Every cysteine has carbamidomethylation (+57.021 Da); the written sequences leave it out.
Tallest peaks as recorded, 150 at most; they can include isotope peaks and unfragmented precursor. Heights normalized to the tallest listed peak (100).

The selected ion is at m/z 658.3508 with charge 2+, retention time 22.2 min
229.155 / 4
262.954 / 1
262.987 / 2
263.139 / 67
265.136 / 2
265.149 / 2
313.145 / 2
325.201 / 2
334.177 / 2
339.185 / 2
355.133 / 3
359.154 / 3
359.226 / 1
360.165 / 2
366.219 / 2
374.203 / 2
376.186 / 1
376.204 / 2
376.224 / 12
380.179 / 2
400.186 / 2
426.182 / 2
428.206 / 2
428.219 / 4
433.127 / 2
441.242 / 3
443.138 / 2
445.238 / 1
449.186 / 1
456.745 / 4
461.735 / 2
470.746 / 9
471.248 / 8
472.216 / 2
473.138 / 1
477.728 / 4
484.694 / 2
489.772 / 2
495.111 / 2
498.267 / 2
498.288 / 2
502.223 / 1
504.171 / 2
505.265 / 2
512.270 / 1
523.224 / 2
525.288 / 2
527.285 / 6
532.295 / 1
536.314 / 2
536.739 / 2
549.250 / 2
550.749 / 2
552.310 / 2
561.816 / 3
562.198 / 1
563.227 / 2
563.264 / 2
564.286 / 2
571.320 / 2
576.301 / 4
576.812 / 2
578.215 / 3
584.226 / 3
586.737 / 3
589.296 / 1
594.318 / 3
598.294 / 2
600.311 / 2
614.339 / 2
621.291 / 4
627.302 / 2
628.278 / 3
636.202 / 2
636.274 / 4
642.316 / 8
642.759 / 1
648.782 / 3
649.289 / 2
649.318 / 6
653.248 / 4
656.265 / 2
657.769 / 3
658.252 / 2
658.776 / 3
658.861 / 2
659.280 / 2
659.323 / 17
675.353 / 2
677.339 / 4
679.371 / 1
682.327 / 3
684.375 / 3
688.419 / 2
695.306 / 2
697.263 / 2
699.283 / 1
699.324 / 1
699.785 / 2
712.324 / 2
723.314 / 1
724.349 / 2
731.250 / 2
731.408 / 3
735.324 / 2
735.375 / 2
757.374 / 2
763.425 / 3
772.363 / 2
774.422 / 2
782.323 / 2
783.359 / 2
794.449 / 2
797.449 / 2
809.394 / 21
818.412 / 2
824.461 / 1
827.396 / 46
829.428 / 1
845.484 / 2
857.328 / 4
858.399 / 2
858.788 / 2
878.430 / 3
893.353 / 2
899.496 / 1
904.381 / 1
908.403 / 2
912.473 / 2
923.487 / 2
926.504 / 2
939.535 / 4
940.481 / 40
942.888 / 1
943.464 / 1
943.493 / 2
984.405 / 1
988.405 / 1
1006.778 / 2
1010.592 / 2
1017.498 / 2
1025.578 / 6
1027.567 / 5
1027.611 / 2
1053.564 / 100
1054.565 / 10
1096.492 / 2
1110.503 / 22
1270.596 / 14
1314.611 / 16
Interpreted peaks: 263.14 = y2; 376.22 = y3; 400.19 = b4; 598.29 = b6; 827.40 = b9; 940.48 = b10; 470.75 = b10(2+); 1053.56 = b11; 527.29 = b11(2+); 809.39 = b9-H2O; 461.74 = b10-H2O(2+); 471.25 = b10(2+)+i; 1054.57 = b11+i
Peptide call: DGARPTGTAILPF (low)

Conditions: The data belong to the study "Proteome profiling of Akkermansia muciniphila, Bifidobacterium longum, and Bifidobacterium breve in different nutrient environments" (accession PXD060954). The biological source of the sample is Akkermansia muciniphila ATCC BAA-835. Conditions of this sample: strain: ATCC BAA-835; treatment: monoculture; medium: BHI base medium; material: cell pellet; time: 24 h. Protein cleavage by trypsin. Recorded on timsTOF Pro.